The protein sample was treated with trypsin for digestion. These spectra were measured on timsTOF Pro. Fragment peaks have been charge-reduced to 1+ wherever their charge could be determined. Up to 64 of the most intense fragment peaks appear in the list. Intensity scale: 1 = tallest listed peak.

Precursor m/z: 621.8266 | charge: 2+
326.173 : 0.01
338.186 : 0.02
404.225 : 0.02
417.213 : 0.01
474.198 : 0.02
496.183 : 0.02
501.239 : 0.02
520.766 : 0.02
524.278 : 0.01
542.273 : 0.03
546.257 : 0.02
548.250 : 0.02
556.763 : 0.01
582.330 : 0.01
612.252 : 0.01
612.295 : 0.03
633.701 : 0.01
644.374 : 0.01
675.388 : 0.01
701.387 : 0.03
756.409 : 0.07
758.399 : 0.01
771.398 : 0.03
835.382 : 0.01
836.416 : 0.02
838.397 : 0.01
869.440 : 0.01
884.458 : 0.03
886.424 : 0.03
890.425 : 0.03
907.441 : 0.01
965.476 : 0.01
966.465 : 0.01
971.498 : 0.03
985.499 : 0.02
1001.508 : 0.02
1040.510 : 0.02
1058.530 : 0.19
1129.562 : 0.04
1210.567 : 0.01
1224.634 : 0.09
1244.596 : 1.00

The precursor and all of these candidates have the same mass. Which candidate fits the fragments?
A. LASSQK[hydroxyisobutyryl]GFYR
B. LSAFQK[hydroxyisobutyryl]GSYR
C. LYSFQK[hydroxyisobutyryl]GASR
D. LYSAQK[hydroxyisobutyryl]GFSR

LASSQK[hydroxyisobutyryl]GFYR, candidate A. Series b and y, matched ions: 9 for A, 3 for B, 1 for C and 1 for D.

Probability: 90%
Peak labels:
| m/z | ion |
|---|---|
| 1058.53 | y8 |
| 756.41 | y5 |
| 1129.56 | y9 |
| 701.39 | b6 |
| 542.27 | y4 |
| 884.46 | y6 |
| 971.50 | y7 |
| 520.77 | y8-H2O²⁺ |
| 338.19 | y2 |
| 1040.51 | y8-H2O |
| 556.76 | y9-NH3²⁺ |
| 758.40 | b7 |